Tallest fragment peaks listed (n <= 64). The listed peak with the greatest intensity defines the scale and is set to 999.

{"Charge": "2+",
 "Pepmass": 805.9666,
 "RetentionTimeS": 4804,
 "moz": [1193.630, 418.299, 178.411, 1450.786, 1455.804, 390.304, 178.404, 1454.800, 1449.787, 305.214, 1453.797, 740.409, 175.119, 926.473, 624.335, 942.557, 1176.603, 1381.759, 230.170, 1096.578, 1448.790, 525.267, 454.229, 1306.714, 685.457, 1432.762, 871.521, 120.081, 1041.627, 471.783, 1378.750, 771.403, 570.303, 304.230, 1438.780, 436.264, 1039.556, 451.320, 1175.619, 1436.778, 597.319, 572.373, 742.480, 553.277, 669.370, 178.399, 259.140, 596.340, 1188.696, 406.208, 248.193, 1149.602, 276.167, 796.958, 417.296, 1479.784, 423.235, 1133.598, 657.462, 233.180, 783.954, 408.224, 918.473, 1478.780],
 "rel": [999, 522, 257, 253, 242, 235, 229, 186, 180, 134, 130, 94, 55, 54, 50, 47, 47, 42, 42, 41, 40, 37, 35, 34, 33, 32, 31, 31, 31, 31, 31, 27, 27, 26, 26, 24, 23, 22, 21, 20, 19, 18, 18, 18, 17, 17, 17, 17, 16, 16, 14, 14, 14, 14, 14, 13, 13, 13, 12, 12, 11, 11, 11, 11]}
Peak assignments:
- F immonium, 120.08
- y1, 175.12
- y2-NH3, 259.14
- y2, 276.17
- intact tag, 305.21
- a1, 390.30
- y3-NH3, 406.21
- b1, 418.30
- y3, 423.24
- int. PGLGE, 454.23
- int. PGLGEA, 525.27
- y4-NH3, 553.28
- y4, 570.30
- b3, 572.37
- y11++, 597.32
- a4, 657.46
- y5, 669.37
- b4, 685.46
- y6, 740.41
- b5, 742.48
- parent-H2O++, 796.96
- b6, 871.52
- y8, 926.47
- b7, 942.56
- y9, 1039.56
- b8, 1041.63
- y10, 1096.58
- y11-H2O, 1175.62
- y11-NH3, 1176.60
- b9, 1188.70
- y11, 1193.63
Proposed sequence: (+304.21)-LPGLGEAVFFTR [99%]
Mods: a TMTpro tag on the N-terminus; Molecular formula: C70[13C]7H120N16[15N]2O19; Matched intensity: 56%; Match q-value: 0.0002; From protein: Autophagy-related protein 9A (ATG9A, Q7Z3C6); Residues: 234-245; Protein's organism: Homo sapiens; Order not fixed by the main ion series: none

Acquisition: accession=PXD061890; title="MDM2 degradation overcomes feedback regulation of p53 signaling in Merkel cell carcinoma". Material from Homo sapiens was analysed. Proteins were subjected to digestion with trypsin. Recorded with HCD fragmentation (instrument: Orbitrap Fusion Lumos).